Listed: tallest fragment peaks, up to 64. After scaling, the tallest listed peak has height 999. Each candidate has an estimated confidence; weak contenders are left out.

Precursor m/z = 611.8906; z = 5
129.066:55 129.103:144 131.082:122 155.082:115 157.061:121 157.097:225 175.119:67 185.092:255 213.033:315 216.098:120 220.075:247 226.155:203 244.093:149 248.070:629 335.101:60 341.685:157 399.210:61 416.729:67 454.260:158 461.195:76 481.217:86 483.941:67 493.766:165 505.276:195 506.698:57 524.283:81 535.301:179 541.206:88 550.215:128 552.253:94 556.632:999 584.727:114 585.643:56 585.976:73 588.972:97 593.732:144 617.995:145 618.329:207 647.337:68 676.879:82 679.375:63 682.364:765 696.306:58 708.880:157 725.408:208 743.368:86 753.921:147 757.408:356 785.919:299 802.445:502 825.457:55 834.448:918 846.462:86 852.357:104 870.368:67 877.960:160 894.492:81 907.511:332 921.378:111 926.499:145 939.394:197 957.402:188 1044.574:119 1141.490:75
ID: SC(cam)SQAGHAGSSSSPSPGPPM(ox)KHPKPSVHSR (prob. 90%)
Mods: carbamidomethylation on C2 and oxidation on M20; Formula: C125H199N43O43S2; Mass error: +0.6 ppm; Share of listed intensity explained: 72%; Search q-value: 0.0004; Organism: Mus musculus
Fragment matches:
- 175.119: y1
- 399.210: y3
- 682.364: y6
- 341.685: y6 2+
- 907.511: y8
- 454.260: y8 2+
- 1044.574: y9
- 708.880: y12 2+
- 757.408: y13 2+
- 505.276: y13 3+
- 785.919: y14 2+
- 524.283: y14 3+
- 834.448: y15 2+
- 556.632: y15 3+
- 877.960: y16 2+
- 585.643: y16 3+
- 617.995: y17 3+
- 248.070: b2
- 335.101: b3
- 676.879: y12-CH4SO 2+
- 725.408: y13-CH4SO 2+
- 753.921: y14-CH4SO 2+
- 802.445: y15-CH4SO 2+
- 506.698: b11-H2O 2+
- 550.215: b12-H2O 2+
- 593.732: b13-H2O 2+
- 220.075: a2
- 129.066: AG internal
- 155.082: PG internal
- 157.097: SP-CO internal
- 185.092: SP internal
- 216.098: SQ internal
- 226.155: PK internal
- 585.976: y16 3+ isotope
- 618.329: y17 3+ isotope

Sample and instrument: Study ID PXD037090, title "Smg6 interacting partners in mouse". The sample originates from Mus musculus. Recorded for this sample: material: testis lysate; treatment: immunoprecipitation with anti-SMG7. The peptides result from digestion with trypsin. Fragmentation by HCD; spectra measured on LTQ Orbitrap Elite.